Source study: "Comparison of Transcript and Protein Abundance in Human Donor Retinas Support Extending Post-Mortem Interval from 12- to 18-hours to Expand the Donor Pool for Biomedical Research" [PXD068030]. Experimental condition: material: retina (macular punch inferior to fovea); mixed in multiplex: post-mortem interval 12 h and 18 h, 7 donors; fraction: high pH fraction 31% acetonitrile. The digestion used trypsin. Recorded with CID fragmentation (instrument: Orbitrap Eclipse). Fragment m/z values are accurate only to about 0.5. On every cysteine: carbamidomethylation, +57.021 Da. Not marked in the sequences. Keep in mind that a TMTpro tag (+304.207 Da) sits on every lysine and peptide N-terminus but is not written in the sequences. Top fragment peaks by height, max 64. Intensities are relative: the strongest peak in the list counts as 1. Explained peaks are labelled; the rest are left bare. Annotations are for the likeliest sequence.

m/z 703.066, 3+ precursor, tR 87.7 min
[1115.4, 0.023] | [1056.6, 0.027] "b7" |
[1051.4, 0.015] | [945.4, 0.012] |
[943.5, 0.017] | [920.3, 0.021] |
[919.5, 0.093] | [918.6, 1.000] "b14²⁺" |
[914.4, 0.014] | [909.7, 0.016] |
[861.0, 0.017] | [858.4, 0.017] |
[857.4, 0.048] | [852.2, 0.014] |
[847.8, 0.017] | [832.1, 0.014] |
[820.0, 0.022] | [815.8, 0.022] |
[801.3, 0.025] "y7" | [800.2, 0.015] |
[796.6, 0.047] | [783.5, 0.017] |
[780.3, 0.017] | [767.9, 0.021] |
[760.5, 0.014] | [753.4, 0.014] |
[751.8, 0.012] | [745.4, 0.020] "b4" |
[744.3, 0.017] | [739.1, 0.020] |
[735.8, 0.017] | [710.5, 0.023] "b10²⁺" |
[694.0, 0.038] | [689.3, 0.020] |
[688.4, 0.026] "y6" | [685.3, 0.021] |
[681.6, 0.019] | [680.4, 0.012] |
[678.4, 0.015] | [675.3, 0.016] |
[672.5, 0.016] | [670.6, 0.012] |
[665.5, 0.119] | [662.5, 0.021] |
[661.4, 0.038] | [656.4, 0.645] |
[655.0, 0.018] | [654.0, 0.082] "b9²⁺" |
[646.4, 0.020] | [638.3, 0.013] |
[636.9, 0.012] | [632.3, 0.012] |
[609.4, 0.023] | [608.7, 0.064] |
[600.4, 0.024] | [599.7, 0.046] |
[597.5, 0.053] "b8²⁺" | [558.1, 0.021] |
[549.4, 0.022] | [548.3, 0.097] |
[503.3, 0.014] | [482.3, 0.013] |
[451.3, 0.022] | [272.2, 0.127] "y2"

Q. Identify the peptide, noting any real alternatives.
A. VLNNVVIHLLGDEDPR [very high, 99%]

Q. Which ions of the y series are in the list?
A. y2, y6 and y7.